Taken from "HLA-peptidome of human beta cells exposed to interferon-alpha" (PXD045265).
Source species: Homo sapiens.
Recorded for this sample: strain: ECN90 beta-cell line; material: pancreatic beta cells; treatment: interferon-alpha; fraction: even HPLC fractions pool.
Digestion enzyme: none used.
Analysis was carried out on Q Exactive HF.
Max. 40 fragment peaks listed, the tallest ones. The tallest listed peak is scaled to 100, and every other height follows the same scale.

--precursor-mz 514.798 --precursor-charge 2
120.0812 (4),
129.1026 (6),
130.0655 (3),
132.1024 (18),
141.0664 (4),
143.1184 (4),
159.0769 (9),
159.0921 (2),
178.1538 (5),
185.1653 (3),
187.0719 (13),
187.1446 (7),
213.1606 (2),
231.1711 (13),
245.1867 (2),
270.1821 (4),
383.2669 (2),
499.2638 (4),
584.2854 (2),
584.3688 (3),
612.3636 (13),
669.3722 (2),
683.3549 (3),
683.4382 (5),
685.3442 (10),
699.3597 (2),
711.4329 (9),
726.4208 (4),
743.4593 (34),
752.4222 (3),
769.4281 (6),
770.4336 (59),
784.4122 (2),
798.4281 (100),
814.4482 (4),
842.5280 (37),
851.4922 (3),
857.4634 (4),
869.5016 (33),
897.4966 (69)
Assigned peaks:
y1 132.1024
y2 231.1711
y6 743.4593
y7 842.5280
b2 187.0719
b5 499.2638
b6 685.3442
b7 798.4281
b8 897.4966
y2-H2O 213.1606
a2 159.0769
a7 770.4336
a8 869.5016
Imm-W 159.0921
Interpretation: GEVGRWLVI
Confidence: 0.99
Not ruled out: nothing close
PTMs: none
Elemental formula: C48H77N13O12
Share of listed intensity explained: 79%
Backbone bonds with an ion: 6 of 8
Protein: Peroxisomal membrane protein PEX16 (PEX16, Q9Y5Y5)
Species: Homo sapiens
Order taken from the database: G1-E2, G4-R5